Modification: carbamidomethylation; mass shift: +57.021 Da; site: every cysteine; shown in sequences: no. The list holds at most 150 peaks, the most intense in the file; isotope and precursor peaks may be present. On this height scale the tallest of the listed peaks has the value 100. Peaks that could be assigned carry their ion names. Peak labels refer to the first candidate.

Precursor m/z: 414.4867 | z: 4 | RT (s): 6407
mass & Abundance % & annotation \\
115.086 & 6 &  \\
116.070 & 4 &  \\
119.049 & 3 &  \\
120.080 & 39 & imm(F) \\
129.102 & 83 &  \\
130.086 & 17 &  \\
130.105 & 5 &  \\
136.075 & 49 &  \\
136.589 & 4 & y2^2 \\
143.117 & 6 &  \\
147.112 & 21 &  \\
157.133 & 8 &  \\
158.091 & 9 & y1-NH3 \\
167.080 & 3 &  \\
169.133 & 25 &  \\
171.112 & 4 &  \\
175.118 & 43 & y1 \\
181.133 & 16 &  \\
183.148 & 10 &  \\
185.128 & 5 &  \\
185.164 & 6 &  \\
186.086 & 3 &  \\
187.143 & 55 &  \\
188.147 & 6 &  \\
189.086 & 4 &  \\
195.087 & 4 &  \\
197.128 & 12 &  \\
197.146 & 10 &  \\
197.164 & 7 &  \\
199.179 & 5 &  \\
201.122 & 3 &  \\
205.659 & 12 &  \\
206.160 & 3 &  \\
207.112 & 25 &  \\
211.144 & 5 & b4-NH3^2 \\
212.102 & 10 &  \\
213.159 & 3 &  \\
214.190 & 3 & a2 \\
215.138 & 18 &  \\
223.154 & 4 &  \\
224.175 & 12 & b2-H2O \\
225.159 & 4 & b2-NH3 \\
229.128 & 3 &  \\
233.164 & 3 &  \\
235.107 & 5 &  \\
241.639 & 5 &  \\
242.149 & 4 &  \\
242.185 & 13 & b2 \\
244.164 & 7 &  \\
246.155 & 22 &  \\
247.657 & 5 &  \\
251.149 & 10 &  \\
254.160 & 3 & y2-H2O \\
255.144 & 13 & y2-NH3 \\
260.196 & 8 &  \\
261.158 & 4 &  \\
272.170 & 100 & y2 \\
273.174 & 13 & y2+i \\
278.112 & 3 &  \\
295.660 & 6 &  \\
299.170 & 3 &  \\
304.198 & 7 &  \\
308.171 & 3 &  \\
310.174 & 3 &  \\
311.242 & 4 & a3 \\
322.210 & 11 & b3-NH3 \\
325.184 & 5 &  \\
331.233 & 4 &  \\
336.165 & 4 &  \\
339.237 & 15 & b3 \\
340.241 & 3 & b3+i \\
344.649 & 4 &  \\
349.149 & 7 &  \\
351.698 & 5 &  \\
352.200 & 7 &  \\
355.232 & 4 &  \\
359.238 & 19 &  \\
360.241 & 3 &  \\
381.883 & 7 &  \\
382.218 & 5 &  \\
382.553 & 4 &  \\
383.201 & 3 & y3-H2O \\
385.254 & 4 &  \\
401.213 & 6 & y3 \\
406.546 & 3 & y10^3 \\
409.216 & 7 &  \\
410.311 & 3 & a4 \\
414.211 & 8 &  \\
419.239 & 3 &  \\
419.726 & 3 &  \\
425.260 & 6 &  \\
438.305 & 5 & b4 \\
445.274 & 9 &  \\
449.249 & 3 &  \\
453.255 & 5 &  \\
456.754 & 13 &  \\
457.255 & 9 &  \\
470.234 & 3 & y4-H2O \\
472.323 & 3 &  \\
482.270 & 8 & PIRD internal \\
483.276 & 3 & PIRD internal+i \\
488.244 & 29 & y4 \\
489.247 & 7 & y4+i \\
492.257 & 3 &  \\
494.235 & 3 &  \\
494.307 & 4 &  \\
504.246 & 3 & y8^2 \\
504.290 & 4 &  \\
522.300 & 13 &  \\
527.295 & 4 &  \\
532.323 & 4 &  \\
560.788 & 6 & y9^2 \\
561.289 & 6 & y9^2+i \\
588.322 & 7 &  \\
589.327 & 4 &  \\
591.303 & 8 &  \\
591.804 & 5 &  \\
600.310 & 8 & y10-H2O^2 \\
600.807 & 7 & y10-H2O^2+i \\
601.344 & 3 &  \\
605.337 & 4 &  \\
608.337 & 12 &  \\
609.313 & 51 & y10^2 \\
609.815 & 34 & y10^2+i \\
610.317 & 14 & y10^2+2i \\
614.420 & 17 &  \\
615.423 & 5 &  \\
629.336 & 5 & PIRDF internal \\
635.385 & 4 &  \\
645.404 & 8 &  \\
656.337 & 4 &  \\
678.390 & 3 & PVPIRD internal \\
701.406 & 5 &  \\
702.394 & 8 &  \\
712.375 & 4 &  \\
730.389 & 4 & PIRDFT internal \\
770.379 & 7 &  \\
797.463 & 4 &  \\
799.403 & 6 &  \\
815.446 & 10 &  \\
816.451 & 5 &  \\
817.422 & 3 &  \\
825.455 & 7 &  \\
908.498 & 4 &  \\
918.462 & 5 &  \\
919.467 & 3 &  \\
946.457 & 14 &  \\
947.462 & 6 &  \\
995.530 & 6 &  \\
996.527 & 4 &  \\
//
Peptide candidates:
  KIPVPIRDFTSEPR, probability 99%
Formula: C75H123N21O21
Theoretical neutral mass: 1653.9202 Da
Explained intensity: 35%
Bonds covered: 9 of 13
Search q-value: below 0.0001
Protein match: protein-synthesizing GTPase (EIF2S3B, A0A671XBB7)
Residues: 242-255
Organism: Sparus aurata
Measured neutral mass: 1653.918 Da
Apparently also in the isolation window: TIHGLIYNALK (3+), giving 147.112 is y1, 215.138 is b2, 260.196 is y2, 331.233 is y3, 409.216 is b4, 445.274 is y4, 522.300 is b5, 608.337 is y5, 635.385 is b6

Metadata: Source species: Sparus aurata. Experimental condition: material: skin mucus; treatment: hypoxia. Enzyme: trypsin. Measured on Q Exactive.